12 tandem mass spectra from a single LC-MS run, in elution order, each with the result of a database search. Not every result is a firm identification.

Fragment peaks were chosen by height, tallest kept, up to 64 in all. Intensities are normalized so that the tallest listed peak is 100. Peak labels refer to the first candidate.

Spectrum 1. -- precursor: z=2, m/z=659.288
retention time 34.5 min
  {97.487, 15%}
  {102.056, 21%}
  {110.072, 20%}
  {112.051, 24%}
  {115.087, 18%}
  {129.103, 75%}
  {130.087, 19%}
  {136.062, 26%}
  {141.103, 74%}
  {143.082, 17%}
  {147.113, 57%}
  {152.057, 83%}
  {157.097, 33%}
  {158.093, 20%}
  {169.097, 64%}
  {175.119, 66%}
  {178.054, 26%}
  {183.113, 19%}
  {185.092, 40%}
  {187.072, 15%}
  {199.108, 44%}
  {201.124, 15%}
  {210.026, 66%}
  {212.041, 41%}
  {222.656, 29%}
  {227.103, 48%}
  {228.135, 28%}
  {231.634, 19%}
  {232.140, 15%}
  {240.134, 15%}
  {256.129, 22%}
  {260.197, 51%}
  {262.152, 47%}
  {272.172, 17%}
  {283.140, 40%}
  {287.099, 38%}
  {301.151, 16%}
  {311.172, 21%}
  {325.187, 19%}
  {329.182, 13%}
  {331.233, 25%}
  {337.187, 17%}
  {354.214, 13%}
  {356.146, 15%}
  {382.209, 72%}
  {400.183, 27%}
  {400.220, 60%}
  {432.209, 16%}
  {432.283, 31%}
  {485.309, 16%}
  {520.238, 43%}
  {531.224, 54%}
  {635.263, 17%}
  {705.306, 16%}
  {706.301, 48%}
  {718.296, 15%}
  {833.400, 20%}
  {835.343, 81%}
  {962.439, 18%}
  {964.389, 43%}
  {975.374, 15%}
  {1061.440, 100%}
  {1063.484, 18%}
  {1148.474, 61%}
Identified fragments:
175.119 → y1
262.152 → y2
520.238 → y4
635.263 → y5
706.301 → y6
835.343 → y7
964.389 → y8
1061.440 → y9
531.224 → y9²⁺
1148.474 → y10
169.097 → b2
256.129 → b3
158.093 → y1-NH3
141.103 → a2
228.135 → a3
356.146 → internal PEE
102.056 → Imm-E
Proposed peptides:
1. APSPEEADEESR isolated at M+1 (high, 99%)
Molecular formula: C52H81N15O25; Calculated mass: 1315.5528 Da; Measured neutral mass: 1316.561 Da (M+1 peak); Order taken from the database: A1-P2

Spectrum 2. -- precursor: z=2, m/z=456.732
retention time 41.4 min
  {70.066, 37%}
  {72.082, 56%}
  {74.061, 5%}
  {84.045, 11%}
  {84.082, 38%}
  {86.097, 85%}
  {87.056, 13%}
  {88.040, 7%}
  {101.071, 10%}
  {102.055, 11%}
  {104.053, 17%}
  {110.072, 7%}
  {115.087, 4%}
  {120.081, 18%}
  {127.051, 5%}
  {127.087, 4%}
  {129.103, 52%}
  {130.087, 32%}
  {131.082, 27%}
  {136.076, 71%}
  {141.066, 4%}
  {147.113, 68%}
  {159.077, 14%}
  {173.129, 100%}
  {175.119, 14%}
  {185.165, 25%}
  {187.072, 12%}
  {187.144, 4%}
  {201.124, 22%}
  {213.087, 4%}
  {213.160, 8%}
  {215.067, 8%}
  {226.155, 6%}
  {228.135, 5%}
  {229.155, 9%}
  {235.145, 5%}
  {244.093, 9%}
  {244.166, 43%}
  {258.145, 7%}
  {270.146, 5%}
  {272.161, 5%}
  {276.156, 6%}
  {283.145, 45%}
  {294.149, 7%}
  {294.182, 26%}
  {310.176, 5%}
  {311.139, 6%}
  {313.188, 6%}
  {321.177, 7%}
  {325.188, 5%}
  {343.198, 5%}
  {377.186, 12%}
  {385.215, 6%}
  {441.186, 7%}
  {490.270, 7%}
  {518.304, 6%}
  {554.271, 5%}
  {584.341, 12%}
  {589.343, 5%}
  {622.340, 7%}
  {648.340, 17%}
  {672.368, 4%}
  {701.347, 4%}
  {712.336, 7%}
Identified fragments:
147.113 → y1
321.177 → y3
622.340 → y6
159.077 → b2
129.103 → y1-H2O
130.087 → y1-NH3
141.066 → b2-H2O
131.082 → a2
74.061 → Imm-T
84.082 → Imm-K-NH3
86.097 → Imm-L/I
104.053 → Imm-M
Proposed peptides:
1. SAMTSLSSK isolated at M+1 (medium, 70%)
2. none of these (very low, 30%)
Measured neutral mass: 911.449 Da (M+1 peak)

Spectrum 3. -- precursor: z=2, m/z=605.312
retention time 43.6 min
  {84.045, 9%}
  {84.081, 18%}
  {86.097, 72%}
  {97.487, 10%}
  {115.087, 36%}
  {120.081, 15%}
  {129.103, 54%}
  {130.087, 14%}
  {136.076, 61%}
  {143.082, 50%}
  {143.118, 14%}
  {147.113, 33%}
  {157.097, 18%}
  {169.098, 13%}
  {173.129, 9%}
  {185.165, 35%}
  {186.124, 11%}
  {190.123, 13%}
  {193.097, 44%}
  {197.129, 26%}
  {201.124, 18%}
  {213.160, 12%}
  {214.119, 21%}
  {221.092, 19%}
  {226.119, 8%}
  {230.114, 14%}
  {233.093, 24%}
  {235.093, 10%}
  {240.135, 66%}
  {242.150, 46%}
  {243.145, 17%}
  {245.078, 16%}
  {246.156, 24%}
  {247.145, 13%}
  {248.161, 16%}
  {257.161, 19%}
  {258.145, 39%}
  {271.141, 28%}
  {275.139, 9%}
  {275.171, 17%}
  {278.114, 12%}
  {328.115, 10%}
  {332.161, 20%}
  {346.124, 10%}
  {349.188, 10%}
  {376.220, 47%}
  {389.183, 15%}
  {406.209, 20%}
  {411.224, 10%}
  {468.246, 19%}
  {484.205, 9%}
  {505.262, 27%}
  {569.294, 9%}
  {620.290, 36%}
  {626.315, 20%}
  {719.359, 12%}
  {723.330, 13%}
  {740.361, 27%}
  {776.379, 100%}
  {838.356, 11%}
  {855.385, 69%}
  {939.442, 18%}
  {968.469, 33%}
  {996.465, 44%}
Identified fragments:
147.113 → y1
248.161 → y2
411.224 → y3
468.246 → y4
569.294 → y5
626.315 → y6
740.361 → y7
855.385 → y8
968.469 → y9
143.082 → b2
242.150 → b3
129.103 → y1-H2O
130.087 → y1-NH3
723.330 → y7-NH3
838.356 → y8-NH3
115.087 → a2
84.081 → Imm-K-NH3
86.097 → Imm-L/I
136.076 → Imm-Y
Proposed peptides:
1. AAVIDNGTGYTK (high, 99%)
Molecular formula: C52H84N14O19; Calculated mass: 1208.6037 Da; Measured neutral mass: 1208.609 Da; Termini: one end was not made by the enzyme; Order taken from the database: none

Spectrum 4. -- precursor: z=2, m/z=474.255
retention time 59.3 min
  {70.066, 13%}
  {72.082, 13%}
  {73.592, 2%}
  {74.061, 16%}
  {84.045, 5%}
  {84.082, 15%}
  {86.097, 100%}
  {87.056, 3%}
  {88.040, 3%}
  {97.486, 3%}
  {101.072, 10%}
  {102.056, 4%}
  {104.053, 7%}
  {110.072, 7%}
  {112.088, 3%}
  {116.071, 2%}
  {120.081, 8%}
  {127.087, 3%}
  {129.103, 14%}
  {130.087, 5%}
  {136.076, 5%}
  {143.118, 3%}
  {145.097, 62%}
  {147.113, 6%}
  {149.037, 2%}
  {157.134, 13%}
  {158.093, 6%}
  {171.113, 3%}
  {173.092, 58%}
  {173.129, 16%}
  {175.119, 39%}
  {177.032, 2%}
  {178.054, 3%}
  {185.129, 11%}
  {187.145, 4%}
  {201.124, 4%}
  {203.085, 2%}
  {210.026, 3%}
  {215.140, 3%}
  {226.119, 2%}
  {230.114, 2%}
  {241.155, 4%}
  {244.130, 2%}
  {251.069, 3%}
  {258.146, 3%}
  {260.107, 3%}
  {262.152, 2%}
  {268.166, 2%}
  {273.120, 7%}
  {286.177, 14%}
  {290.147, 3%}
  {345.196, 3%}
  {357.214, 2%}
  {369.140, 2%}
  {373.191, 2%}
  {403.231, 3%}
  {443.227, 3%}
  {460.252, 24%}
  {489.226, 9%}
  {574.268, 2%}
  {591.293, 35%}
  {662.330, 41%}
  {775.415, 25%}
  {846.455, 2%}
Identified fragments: no assignments
Proposed peptides: unassigned
Measured neutral mass: 946.495 Da

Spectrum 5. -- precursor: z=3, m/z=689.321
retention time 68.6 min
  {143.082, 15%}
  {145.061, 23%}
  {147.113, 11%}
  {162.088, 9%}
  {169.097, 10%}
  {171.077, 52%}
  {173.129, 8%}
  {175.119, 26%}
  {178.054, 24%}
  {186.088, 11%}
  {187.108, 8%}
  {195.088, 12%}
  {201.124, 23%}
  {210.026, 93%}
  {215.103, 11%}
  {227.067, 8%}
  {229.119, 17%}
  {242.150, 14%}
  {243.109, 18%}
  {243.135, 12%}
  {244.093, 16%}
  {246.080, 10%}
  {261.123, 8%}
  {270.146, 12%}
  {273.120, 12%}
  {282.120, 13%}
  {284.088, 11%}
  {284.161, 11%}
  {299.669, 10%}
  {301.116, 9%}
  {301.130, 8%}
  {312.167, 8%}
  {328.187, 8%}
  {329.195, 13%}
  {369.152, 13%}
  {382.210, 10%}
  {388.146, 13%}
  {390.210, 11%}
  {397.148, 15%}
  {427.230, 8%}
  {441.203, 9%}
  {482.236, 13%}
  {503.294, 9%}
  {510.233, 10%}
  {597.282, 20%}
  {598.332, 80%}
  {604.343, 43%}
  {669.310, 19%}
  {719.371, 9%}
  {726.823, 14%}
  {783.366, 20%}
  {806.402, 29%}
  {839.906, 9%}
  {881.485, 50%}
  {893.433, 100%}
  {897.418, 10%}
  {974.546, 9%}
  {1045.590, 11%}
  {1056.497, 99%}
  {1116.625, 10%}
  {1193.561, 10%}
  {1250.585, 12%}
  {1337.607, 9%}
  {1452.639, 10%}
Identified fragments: no assignments
Proposed peptides: no confident match
Measured neutral mass: 2064.941 Da

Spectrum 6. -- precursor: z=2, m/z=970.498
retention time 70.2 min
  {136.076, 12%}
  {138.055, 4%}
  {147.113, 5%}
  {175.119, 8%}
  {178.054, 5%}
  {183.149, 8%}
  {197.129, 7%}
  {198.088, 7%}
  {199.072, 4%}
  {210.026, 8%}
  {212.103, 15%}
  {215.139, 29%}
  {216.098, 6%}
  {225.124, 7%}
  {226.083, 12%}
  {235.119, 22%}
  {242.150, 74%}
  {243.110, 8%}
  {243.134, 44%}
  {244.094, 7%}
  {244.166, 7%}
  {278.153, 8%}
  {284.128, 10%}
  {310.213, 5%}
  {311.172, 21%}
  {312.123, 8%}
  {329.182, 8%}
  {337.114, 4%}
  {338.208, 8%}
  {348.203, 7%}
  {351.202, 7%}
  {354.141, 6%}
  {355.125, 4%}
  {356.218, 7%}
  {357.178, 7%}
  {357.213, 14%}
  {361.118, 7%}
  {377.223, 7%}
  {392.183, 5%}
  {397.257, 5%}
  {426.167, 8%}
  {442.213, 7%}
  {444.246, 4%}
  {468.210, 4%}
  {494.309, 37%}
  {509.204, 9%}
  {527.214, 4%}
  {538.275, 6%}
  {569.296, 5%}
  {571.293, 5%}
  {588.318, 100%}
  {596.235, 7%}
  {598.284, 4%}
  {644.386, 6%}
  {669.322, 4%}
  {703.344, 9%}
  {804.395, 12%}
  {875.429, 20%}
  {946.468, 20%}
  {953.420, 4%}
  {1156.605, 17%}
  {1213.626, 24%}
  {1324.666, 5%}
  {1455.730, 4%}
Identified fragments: no assignments
Proposed peptides: none found
Measured neutral mass: 1938.981 Da

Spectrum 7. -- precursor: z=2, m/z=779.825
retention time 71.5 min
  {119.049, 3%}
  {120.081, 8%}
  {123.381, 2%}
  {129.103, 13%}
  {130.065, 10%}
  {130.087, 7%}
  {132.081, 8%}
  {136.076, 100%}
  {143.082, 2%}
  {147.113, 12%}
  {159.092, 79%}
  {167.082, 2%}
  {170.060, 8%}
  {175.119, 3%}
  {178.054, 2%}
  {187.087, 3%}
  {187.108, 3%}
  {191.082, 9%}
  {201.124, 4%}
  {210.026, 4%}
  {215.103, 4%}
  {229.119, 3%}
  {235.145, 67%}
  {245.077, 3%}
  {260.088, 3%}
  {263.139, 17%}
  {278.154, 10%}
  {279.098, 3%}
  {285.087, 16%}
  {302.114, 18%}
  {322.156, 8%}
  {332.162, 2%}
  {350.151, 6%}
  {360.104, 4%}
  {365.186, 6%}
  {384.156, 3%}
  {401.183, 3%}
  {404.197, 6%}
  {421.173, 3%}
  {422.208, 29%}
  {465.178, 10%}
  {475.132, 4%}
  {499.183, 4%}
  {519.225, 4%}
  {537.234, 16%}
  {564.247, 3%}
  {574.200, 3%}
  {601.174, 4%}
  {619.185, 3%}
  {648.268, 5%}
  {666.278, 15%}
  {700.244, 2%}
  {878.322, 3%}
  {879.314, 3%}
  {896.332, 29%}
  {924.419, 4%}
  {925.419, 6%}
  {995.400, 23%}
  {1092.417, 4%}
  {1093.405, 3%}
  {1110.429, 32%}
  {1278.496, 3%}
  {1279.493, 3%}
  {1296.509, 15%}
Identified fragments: no assignments
Proposed peptides: unknown
Measured neutral mass: 1557.635 Da

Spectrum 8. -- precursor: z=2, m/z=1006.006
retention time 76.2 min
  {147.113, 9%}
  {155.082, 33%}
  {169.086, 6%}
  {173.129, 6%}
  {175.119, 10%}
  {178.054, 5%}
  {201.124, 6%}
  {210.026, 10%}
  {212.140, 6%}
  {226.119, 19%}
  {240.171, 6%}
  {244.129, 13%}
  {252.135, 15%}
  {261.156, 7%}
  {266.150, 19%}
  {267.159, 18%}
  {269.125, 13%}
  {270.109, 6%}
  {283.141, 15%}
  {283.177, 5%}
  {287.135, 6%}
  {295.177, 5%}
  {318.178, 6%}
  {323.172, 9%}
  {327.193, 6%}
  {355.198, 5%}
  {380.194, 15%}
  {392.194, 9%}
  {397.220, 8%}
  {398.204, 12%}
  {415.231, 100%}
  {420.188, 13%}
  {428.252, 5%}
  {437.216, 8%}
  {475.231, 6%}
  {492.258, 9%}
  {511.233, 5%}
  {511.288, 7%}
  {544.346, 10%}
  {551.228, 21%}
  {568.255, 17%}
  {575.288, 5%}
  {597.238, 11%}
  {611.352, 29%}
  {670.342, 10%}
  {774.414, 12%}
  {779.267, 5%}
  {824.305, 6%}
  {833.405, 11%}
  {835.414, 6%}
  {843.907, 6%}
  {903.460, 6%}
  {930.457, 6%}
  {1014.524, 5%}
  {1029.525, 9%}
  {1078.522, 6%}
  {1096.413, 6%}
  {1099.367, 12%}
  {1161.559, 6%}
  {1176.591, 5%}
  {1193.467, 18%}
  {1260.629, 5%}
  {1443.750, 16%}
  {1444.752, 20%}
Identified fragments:
147.113 → y1
261.156 → y2
318.178 → y3
415.231 → y4
611.352 → y6
155.082 → b2
252.135 → b3
323.172 → b4
437.216 → b5
568.255 → b6
244.129 → y2-NH3
397.220 → y4-H2O
398.204 → y4-NH3
420.188 → b5-NH3
551.228 → b6-NH3
295.177 → a4
266.150 → internal PPA
269.125 → internal PGN
283.141 → internal PAN
380.194 → internal PPAN
511.233 → internal PPANM
Proposed peptides:
1. GPPANMPGVNSVEFPVPGNK isolated at M+3 (fairly high, 90%)
2. GPPANMPGVN[Deamidated]SVEFPVPGNK isolated at M+2 (very low, 10%)
Either deamidation, or the instrument picked a heavier isotope.
Molecular formula: C89H138N24O27S; Calculated mass: 2006.9884 Da; Measured neutral mass: 2009.997 Da (M+3 peak); Order taken from the database: G1-P2, P7-F14, P15-V16

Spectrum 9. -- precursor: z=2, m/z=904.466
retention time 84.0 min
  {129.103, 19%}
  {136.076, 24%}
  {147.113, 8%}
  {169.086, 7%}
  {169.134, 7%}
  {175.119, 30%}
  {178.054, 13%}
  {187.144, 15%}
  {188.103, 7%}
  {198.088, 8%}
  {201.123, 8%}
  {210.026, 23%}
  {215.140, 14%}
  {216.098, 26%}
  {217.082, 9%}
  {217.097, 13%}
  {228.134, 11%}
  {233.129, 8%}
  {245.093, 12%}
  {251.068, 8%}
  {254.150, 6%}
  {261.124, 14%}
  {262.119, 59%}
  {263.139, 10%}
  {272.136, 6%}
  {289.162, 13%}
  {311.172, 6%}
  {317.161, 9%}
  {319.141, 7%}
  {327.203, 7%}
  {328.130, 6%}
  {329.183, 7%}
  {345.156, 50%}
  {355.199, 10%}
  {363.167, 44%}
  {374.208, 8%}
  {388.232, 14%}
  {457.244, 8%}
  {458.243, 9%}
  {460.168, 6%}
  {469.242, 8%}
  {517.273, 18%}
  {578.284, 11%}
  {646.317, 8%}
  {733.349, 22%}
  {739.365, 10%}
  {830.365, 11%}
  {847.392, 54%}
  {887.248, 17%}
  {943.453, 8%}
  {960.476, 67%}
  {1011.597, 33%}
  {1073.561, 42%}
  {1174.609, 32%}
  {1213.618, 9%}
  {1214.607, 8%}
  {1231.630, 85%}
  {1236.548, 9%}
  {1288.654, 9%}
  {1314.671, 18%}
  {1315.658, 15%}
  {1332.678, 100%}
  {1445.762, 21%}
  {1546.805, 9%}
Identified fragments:
175.119 → y1
289.162 → y2
388.232 → y3
517.273 → y4
1174.609 → y10
1231.630 → y11
1332.678 → y12
1445.762 → y13
1546.805 → y14
262.119 → b2
363.167 → b3
272.136 → y2-NH3
457.244 → y8-H2O²⁺
1213.618 → y11-H2O
1214.607 → y11-NH3
1314.671 → y12-H2O
1315.658 → y12-NH3
245.093 → b2-NH3
345.156 → b3-H2O
458.243 → b4-H2O
187.144 → internal TL-CO
188.103 → internal NT-CO
198.088 → internal NT-H2O
201.123 → internal LS
215.140 → internal TL
216.098 → internal NT
311.172 → internal NTL-H2O
329.183 → internal NTL
Proposed peptides:
1. FNTLTGSRLSE[Methyl]AEVNR (low, 60%)
2. FNTLTGSR[Methyl]LSEAEVNR (very low, 20%)
3. none of these (very low, 20%)
The peaks do not settle the modification site.
Measured neutral mass: 1806.917 Da

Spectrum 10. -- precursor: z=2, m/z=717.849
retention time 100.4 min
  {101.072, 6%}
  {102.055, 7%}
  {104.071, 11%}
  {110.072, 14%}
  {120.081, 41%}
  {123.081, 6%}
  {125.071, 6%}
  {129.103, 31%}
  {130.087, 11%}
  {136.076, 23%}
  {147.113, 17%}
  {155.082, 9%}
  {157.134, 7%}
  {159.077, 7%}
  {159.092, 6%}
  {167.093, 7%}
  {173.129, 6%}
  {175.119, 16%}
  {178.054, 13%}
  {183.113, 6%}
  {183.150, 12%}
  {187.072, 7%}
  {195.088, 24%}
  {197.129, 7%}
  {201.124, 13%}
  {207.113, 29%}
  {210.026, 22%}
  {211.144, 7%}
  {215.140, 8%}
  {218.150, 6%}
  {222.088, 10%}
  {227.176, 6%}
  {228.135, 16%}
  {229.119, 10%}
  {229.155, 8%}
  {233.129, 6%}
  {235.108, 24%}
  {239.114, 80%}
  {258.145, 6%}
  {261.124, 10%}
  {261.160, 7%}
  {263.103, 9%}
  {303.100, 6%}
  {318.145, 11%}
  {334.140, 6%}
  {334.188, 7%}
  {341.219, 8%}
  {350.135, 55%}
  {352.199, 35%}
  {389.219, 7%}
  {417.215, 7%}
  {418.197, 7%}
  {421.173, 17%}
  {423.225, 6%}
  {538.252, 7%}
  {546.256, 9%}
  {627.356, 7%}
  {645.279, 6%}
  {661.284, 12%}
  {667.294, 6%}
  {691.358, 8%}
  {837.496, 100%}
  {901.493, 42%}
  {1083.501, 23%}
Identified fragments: no assignments
Proposed peptides: none found
Measured neutral mass: 1433.683 Da

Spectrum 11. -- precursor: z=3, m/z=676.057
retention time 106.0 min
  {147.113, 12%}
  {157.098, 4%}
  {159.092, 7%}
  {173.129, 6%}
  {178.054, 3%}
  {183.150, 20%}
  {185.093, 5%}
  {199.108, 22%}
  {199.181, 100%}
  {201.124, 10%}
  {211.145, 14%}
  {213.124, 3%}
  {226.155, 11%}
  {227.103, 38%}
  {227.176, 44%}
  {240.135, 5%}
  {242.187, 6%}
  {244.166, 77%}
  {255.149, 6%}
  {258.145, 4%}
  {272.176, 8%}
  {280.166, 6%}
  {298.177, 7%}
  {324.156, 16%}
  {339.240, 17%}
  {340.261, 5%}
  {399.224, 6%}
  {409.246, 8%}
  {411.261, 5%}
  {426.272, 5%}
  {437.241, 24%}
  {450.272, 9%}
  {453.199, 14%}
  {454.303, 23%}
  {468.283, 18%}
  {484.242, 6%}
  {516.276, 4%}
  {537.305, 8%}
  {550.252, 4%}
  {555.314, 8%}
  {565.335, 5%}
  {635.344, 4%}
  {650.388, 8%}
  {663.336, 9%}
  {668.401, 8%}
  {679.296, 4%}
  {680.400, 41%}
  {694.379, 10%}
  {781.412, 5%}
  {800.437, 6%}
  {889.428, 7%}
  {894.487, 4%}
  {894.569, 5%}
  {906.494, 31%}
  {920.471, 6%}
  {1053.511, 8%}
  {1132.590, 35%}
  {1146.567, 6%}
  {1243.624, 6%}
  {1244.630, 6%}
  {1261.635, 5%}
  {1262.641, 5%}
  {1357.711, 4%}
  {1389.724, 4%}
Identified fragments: no assignments
Proposed peptides: no reliable match
Measured neutral mass: 2025.149 Da

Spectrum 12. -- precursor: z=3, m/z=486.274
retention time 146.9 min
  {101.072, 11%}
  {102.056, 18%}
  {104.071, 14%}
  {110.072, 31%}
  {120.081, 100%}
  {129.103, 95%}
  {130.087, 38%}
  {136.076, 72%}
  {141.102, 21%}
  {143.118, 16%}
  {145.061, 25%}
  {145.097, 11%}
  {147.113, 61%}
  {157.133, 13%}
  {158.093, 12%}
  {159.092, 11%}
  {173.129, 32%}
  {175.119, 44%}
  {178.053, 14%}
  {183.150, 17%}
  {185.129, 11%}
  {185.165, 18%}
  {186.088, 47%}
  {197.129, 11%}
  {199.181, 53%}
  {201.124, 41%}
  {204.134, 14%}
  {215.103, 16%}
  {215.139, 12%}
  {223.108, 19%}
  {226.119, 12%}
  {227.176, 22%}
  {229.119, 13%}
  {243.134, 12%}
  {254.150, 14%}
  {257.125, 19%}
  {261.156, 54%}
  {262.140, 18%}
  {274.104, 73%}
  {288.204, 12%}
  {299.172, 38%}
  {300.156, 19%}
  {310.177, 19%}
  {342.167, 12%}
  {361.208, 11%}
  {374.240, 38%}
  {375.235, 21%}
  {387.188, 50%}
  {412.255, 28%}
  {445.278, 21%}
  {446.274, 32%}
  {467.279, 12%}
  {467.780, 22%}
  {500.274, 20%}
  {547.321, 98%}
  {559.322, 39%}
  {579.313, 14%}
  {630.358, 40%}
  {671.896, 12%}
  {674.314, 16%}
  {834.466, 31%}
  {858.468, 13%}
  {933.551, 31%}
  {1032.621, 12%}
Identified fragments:
147.113 → y1
204.134 → y2
261.156 → y3
374.240 → y4
445.278 → y5
559.322 → y6
630.358 → y7
858.468 → y9
145.061 → b2
387.188 → b4
500.274 → b5
129.103 → y1-H2O
130.087 → y1-NH3
257.125 → internal ANA
299.172 → internal LAN
300.156 → internal GE[Methyl]V
Proposed peptides:
1. SGE[Methyl]VLVDLANALGGK (very low, 25%)
2. none of these (medium, 75%)
Measured neutral mass: 1455.800 Da

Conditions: The proteins had been digested by trypsin. For these measurements the instrument was Q Exactive and fragmentation was done by HCD.